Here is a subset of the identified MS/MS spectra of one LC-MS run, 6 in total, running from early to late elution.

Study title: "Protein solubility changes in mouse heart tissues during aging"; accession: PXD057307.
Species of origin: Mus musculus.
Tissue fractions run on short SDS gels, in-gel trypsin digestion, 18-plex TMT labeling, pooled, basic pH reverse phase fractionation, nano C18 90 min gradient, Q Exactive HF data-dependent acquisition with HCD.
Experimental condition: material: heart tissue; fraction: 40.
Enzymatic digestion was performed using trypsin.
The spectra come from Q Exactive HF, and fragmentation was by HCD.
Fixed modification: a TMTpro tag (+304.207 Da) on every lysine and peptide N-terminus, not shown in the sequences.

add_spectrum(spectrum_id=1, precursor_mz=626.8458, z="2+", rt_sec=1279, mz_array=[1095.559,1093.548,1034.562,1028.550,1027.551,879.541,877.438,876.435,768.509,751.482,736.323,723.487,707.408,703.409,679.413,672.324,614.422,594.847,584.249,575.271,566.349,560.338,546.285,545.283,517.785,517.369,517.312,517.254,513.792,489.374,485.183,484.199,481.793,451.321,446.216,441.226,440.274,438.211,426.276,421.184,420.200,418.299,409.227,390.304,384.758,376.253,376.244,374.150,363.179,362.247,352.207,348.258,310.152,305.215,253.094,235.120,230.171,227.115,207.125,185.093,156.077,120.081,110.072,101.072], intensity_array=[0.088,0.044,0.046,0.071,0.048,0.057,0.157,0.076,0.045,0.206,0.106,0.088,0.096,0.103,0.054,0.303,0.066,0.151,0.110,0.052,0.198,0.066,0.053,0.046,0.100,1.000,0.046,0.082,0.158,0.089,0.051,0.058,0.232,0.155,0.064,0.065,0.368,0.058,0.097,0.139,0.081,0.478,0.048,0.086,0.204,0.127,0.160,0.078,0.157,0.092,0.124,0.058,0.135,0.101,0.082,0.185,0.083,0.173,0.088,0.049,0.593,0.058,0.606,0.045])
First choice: LVPHQM[Oxidation]AH
Assignment confidence: 99%
Elemental formula: C49[13C]7H90N14[15N]2O14S
Bonds covered: 7 of 7
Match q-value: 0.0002
Fragment ions: 517.369 [b2], 110.072 [H immonium], 156.077 [y1], 418.299 [b1], 440.274 [b5²⁺], 672.324 [y6-CH4SO], 751.482 [b4], 235.120 [int PH], 227.115 [y2], 376.244 [b4²⁺], 513.792 [b6²⁺], 363.179 [int PHQ], 594.847 [parent-CH4SO²⁺], 310.152 [y3-CH4SO], 736.323 [y6], 305.215 [whole tag], 489.374 [a2], 723.487 [a4], 207.125 [int PH-CO], 390.304 [a1], 374.150 [y3], 614.422 [b3], 438.211 [y4-CH4SO], 484.199 [y4-H2O], 879.541 [b5], 575.271 [y5-CH4SO], 485.183 [y4-NH3], 101.072 [Q immonium]

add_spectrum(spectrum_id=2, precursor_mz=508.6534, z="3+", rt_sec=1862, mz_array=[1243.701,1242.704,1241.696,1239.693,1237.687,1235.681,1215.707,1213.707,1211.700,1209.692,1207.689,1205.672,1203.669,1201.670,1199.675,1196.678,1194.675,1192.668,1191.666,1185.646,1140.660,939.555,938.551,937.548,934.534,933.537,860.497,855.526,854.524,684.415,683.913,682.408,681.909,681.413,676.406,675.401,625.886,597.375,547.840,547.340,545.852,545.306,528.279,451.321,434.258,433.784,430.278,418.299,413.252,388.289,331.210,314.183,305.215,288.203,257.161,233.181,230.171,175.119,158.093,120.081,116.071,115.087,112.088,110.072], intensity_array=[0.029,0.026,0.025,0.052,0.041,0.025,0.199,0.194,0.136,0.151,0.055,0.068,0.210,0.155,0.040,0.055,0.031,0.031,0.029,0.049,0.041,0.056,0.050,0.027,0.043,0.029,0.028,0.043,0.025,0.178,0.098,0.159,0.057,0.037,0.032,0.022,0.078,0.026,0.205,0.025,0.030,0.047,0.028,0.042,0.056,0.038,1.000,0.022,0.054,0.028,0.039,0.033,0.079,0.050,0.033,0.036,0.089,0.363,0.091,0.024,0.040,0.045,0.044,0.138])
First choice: EKLDVGVR
Assignment confidence: 99%
Elemental formula: C55[13C]14H120N14[15N]4O19
Bonds covered: 7 of 7
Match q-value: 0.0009
Fragment ions: 430.278 [y4], 175.119 [y1], 547.840 [b4²⁺], 158.093 [y1-NH3], 305.215 [whole tag], 625.886 [b6²⁺], 434.258 [b1], 413.252 [y4-NH3], 545.306 [y5], 112.088 [R-NH3 immonium], 331.210 [y3], 433.784 [b2²⁺], 257.161 [y2-NH3], 314.183 [y3-NH3], 545.852 [y7²⁺], 528.279 [y5-NH3], 597.375 [b5²⁺]

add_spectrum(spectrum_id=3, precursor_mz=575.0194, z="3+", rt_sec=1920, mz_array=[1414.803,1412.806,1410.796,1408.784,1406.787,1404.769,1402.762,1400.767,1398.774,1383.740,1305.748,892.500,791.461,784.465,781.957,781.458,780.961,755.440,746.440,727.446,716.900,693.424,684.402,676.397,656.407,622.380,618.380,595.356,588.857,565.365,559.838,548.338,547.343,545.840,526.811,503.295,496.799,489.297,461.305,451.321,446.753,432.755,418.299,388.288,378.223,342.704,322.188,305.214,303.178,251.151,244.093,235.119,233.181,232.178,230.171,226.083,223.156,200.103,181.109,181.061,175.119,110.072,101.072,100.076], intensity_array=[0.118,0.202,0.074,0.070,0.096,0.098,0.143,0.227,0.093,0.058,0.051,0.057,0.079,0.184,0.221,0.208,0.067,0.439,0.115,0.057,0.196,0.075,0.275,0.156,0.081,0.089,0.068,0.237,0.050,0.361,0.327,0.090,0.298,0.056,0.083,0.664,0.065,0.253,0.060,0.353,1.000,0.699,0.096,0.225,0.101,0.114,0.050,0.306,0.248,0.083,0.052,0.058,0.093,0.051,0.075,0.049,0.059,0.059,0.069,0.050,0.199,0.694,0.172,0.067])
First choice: LEAQLKEQR
Assignment confidence: 90%
Elemental formula: C63[13C]14H133N17[15N]4O22
Bonds covered: 6 of 8
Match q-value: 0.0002
Fragment ions: 305.214 [whole tag], 547.343 [b2], 303.178 [y2], 175.119 [y1], 101.072 [Q immonium], 746.440 [b4], 418.299 [b1], 618.380 [b3], 1305.748 [y8], 588.857 [y7²⁺]

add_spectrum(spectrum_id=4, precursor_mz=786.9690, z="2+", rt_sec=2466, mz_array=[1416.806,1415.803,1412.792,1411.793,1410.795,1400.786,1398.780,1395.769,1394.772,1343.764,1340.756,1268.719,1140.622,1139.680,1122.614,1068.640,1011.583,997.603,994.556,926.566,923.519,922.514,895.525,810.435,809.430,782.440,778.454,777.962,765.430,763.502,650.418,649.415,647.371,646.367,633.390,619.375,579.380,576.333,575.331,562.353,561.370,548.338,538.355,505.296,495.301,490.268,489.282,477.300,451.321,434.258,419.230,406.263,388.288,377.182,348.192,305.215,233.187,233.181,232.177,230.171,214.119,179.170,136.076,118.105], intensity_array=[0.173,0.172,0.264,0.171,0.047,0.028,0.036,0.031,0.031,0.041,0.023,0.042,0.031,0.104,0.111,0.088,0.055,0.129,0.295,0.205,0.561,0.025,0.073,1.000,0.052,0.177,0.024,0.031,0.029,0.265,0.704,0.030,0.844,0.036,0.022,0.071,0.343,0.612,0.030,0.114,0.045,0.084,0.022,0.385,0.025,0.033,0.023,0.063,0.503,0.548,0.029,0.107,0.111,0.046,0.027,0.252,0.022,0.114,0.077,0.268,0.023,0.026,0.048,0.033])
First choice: EAAAYIAQK
Assignment confidence: 99%
Elemental formula: C59[13C]14H119N13[15N]4O20
Bonds covered: 8 of 8
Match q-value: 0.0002
Fragment ions: 810.435 [b5], 647.371 [b4], 650.418 [y3], 576.333 [b3], 923.519 [b6], 434.258 [b1], 451.321 [y1], 505.296 [b2], 579.380 [y2], 994.556 [b7], 763.502 [y4], 305.215 [whole tag], 926.566 [y5], 782.440 [a5], 997.603 [y6], 562.353 [y2-NH3], 1122.614 [b8], 406.263 [a1], 1139.680 [y8], 1068.640 [y7], 548.338 [a3], 895.525 [a6], 619.375 [a4], 477.300 [a2], 136.076 [Y immonium], 377.182 [int AAAY], 561.370 [y2-H2O], 777.962 [parent-H2O²⁺], 419.230 [int AAYI], 348.192 [int AYI], 778.454 [parent-NH3²⁺], 214.119 [int AAA], 633.390 [y3-NH3]

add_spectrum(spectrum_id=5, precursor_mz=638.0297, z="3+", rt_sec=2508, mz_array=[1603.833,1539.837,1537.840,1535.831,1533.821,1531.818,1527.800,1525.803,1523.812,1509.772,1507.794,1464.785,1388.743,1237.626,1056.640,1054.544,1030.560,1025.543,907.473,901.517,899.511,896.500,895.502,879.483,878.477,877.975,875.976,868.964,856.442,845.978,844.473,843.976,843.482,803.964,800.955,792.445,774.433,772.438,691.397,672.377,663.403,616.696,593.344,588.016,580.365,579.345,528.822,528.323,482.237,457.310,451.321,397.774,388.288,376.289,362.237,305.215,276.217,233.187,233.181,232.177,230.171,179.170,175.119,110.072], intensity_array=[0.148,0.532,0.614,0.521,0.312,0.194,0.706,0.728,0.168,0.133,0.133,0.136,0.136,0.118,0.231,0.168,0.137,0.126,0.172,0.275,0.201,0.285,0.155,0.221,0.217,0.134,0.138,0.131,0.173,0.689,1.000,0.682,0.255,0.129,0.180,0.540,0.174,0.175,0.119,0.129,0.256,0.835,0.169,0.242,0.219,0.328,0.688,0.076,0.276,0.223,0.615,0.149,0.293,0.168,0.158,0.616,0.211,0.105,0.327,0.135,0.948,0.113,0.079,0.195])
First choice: GKFDEM[Oxidation]EK
Assignment confidence: 90%
Elemental formula: C66[13C]21H141N13[15N]6O25S
Bonds covered: 6 of 7
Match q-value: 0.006
Fragment ions: 616.696 [parent-CH4SO³⁺], 528.822 [b4²⁺], 305.215 [whole tag], 451.321 [y1], 792.445 [y4-CH4SO], 1533.821 [y7-NH3], 663.403 [y3-CH4SO], 1056.640 [b4], 580.365 [y2], 856.442 [y4], 907.473 [y5-CH4SO], 593.344 [b5²⁺], 1054.544 [y6-CH4SO], 362.237 [b1], 397.774 [b2²⁺]

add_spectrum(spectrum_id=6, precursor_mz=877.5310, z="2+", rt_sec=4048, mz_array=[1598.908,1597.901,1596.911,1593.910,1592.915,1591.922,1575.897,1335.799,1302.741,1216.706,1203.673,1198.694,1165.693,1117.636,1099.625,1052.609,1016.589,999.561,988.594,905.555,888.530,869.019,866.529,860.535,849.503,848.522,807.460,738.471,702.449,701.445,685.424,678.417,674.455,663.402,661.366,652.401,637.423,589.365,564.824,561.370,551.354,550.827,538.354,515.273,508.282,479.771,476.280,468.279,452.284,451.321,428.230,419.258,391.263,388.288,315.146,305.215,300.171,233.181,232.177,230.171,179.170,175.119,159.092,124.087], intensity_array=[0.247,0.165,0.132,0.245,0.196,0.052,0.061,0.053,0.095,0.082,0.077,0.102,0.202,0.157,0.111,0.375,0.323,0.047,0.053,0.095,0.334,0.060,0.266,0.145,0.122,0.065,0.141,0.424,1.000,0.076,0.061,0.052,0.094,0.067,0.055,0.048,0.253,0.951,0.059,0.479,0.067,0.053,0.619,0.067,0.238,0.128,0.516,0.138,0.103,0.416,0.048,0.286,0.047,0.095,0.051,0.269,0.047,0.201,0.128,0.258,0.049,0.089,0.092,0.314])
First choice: NGILWQTVSK
Assignment confidence: 99%
Elemental formula: C68[13C]14H134N16[15N]4O21
Bonds covered: 9 of 9
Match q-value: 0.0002
Fragment ions: 702.449 [b4], 589.365 [b3], 538.354 [y2], 476.280 [b2], 561.370 [a3], 738.471 [y4], 451.321 [y1], 1052.609 [y6], 888.530 [b5], 1016.589 [b6], 419.258 [b1], 305.215 [whole tag], 866.529 [y5], 637.423 [y3], 1165.693 [y7], 1117.636 [b7], 860.535 [a5], 849.503 [y5-NH3], 1099.625 [b7-H2O], 1198.694 [b8-H2O], 674.455 [a4], 159.092 [W immonium], 1216.706 [b8], 848.522 [y5-H2O], 685.424 [b4-NH3], 869.019 [parent-NH3²⁺], 988.594 [a6], 1335.799 [y9], 315.146 [int WQ], 428.230 [int LWQ], 300.171 [int LW], 999.561 [b6-NH3], 391.263 [a1]